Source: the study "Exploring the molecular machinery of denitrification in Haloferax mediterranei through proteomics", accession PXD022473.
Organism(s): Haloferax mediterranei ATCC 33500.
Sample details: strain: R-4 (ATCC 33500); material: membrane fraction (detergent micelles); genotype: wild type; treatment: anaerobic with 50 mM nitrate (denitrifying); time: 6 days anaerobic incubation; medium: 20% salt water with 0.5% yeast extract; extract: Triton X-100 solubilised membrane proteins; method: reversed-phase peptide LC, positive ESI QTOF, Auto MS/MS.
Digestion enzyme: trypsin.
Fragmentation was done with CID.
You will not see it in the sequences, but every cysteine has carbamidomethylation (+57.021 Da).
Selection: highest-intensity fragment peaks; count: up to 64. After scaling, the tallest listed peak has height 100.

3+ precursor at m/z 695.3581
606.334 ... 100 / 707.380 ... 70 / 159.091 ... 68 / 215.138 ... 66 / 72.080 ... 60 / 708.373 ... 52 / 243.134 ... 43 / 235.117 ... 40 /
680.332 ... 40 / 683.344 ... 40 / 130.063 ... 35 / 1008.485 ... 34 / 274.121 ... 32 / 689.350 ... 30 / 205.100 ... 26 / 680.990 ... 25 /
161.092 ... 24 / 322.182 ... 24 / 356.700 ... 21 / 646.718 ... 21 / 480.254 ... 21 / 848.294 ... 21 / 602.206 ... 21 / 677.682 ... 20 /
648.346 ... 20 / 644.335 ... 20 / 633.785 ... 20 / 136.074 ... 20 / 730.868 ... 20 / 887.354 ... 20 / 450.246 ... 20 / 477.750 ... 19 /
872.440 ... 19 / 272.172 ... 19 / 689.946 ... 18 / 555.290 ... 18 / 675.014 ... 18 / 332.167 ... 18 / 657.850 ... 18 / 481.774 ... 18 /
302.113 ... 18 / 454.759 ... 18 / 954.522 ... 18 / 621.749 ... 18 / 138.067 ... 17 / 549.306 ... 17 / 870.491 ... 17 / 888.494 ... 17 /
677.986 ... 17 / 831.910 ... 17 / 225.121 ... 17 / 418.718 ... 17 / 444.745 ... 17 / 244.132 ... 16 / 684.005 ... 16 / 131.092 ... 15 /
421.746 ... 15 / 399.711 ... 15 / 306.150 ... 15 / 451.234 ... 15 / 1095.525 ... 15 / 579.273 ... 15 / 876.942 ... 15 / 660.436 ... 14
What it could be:
  ELVPHALQTSN[Deamidated]WTGVQFR - 0.95
Modified residues: deamidation on N11
Formula: C94H142N26O28
Calculated mass: 2083.0487 Da
Matched intensity: 46%
Cleavages seen: 9 of 17
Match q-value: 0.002
Explained peaks: 322.182 [y2]; 450.246 [y3]; 549.306 [y4]; 606.334 [y5]; 707.380 [y6]; 1008.485 [y8]; 1095.525 [y9]; 243.134 [b2]; 888.494 [b8]; 444.745 [b8²⁺]; 689.350 [b12²⁺]; 225.121 [b2-H2O]; 870.491 [b8-H2O]; 680.332 [b12-H2O²⁺]; 730.868 [b13-H2O²⁺]; 215.138 [a2]; 235.117 [int(PH)]; 302.113 [int(N[Deamidated]W)]; 648.346 [int(PHALQT)]; 72.080 [V immonium]; 159.091 [W immonium]